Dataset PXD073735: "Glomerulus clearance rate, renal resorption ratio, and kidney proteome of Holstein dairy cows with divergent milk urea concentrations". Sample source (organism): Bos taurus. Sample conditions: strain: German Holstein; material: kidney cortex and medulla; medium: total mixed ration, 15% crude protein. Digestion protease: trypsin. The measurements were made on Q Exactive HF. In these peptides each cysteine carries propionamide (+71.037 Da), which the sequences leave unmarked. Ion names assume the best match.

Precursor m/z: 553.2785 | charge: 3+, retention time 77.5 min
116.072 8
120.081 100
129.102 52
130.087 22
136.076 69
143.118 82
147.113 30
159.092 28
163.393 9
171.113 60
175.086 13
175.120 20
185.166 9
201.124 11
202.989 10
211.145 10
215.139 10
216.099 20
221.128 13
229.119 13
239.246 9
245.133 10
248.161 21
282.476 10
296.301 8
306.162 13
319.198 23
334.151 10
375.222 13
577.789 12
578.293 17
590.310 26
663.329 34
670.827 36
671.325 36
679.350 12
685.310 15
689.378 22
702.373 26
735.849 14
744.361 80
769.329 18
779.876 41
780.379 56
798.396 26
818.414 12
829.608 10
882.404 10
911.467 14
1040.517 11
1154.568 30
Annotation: 147.113 (y1) | 248.161 (y2) | 319.198 (y3) | 685.310 (y6) | 798.396 (y7) | 1040.517 (y9) | 1154.568 (y10) | 577.789 (y10++) | 670.827 (y11++) | 744.361 (y12++) | 779.876 (y13++) | 171.113 (b2) | 129.102 (y1-H2O) | 130.087 (y1-NH3) | 116.072 (y2-NH3++) | 334.151 (y6-H2O++) | 780.379 (y7-H2O) | 735.849 (y12-NH3++) | 143.118 (a2) | 201.124 (internal LS) | 216.099 (internal SQ) | 120.081 (immonium F) | 159.092 (immonium W) | 578.293 (y10++ 13C) | 671.325 (y11++ 13C)
Top hit: VAFWNELLSQEATK + a sodium ion in place of a proton (+21.982 Da) (site open)
Reliability: good
Competing matches: none
From protein: Carboxylic ester hydrolase (BREH1, F6RL89); Protein's organism: Bos taurus